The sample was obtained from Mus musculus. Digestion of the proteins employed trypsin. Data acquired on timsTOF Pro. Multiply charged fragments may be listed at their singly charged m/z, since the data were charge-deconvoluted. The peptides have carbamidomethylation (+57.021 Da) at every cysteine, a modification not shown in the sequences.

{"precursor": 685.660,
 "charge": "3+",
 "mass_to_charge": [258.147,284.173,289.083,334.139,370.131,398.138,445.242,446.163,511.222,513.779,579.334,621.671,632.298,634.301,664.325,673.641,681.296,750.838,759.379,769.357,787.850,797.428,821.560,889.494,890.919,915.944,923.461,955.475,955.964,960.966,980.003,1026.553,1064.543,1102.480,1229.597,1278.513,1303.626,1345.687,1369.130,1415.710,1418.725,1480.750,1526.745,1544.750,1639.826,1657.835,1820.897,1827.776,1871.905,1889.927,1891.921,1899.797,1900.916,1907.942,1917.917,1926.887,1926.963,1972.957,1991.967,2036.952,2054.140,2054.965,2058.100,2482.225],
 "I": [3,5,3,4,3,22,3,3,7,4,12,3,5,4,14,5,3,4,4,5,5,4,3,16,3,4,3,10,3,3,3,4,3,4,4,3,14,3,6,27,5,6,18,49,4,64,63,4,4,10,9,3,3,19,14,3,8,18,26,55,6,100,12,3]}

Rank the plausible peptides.
M(+15.99)SYLELM(+15.99)EHPFFTLHK, 0.99

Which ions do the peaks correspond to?
y2 = 284.173 | b3-CH4SO = 334.139 | b3 = 398.138 | y7 2+ = 445.242 | b4 = 511.222 | y8 2+ = 513.779 | precursor-CH4SO 3+ = 664.325 | y7 = 889.494 | y8 = 1026.553 | b9-CH4SO = 1102.480 | y11 = 1415.710 | y12-CH4SO = 1480.750 | y12-H2O = 1526.745 | y12 = 1544.750 | y13-H2O = 1639.826 | y13 = 1657.835 | y14 = 1820.897 | y15-H2O = 1889.927 | y15 = 1907.942 | precursor = 2054.965